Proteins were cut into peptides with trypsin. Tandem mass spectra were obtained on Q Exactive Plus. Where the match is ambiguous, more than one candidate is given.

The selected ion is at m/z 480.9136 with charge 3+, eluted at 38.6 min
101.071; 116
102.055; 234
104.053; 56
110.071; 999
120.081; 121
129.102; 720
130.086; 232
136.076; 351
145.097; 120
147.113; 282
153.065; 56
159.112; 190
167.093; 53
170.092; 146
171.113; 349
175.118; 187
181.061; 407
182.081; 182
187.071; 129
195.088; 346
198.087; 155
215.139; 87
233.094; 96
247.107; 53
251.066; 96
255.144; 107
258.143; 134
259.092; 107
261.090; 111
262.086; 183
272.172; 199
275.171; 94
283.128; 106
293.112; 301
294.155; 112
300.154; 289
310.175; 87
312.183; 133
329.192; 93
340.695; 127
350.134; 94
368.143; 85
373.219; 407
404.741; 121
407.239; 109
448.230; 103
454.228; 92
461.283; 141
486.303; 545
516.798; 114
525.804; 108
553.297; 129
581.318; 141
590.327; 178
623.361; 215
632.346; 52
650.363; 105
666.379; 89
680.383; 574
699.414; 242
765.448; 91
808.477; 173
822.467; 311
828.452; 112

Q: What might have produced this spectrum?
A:
1) NM(ox)EELKGHLTPR (0.99)

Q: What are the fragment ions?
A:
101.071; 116 unassigned
102.055; 234 imm(E)
104.053; 56 imm(M)
110.071; 999 imm(H)
120.081; 121 unassigned
129.102; 720 unassigned
130.086; 232 unassigned
136.076; 351 unassigned
145.097; 120 unassigned
147.113; 282 unassigned
153.065; 56 unassigned
159.112; 190 unassigned
167.093; 53 unassigned
170.092; 146 unassigned
171.113; 349 unassigned
175.118; 187 y1
181.061; 407 unassigned
182.081; 182 unassigned
187.071; 129 unassigned
195.088; 346 unassigned
198.087; 155 b2-CH4SO
215.139; 87 unassigned
233.094; 96 unassigned
247.107; 53 unassigned
251.066; 96 unassigned
255.144; 107 y2-NH3
258.143; 134 unassigned
259.092; 107 unassigned
261.090; 111 unassigned
262.086; 183 b2
272.172; 199 y2
275.171; 94 unassigned
283.128; 106 unassigned
293.112; 301 unassigned
294.155; 112 unassigned
300.154; 289 unassigned
310.175; 87 unassigned
312.183; 133 y5 2+
329.192; 93 unassigned
340.695; 127 y6 2+
350.134; 94 unassigned
368.143; 85 unassigned
373.219; 407 y3
404.741; 121 y7 2+
407.239; 109 unassigned
448.230; 103 unassigned
454.228; 92 unassigned
461.283; 141 y8 2+
486.303; 545 y4
516.798; 114 y9-H2O 2+
525.804; 108 y9 2+
553.297; 129 unassigned
581.318; 141 y10-H2O 2+
590.327; 178 y10 2+
623.361; 215 y5
632.346; 52 unassigned
650.363; 105 unassigned
666.379; 89 unassigned
680.383; 574 y6
699.414; 242 unassigned
765.448; 91 unassigned
808.477; 173 y7
822.467; 311 unassigned
828.452; 112 unassigned